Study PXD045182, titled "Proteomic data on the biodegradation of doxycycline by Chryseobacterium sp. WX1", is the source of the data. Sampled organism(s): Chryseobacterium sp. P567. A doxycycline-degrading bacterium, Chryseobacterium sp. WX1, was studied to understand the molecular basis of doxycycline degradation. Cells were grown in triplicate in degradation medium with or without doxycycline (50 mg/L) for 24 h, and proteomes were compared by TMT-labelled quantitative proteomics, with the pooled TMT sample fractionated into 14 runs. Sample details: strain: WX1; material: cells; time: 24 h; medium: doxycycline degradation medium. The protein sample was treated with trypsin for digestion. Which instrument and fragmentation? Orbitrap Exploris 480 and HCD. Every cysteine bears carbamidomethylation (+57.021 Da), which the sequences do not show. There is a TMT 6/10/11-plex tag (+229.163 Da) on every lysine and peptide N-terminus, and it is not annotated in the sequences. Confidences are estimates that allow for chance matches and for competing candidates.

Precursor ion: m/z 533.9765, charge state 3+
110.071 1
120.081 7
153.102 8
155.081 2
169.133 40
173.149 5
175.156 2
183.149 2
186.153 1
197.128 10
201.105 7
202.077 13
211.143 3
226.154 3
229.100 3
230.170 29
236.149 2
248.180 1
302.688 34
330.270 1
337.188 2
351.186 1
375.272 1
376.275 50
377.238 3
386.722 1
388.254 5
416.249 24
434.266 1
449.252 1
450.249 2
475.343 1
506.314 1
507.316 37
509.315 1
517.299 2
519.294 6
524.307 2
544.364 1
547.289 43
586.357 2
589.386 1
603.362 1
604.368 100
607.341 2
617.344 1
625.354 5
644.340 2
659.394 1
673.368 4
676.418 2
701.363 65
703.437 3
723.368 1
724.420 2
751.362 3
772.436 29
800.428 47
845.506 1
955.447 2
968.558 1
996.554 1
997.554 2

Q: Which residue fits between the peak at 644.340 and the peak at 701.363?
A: Gap of 57.023 observed, consistent with residue mass 57.021 for glycine (G).

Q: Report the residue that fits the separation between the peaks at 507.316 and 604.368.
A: For a gap of 97.052, the match is proline (P), with residue mass 97.053.

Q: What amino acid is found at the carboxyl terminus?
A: It is lysine (K).

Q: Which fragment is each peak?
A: internal PG (155.081), internal VP-CO (169.133), internal VP (197.128), internal MP-CO (201.105), internal MP (229.100), cleaved tag (230.170), y3++ (302.688), y1+ (376.275), a1+ (388.254), b1+ (416.249), y2+ (507.316), a2+ (519.294), b2+ (547.289), y3-H2O+ (586.357), y3+ (604.368), b3+ (644.340), a4+ (673.368), b4+ (701.363), y4+ (703.437), a5+ (772.436), b5+ (800.428), a7+ (968.558), b7+ (996.554), b7+ isotope (997.554)

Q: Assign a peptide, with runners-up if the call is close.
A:
1. WMPGVPVPMK (99%)

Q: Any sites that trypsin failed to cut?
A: None were missed.

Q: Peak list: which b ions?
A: b1, b2, b3, b4, b5 and b7.

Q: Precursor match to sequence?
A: Referenced to the computed m/z of 533.9767, the error is -0.4 ppm.

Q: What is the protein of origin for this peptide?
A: ATP synthase subunit a (atpB, A0A1Z3W0S4, Chryseobacterium indologenes), residues 259 to 268; number of other genes with the same peptide: 1.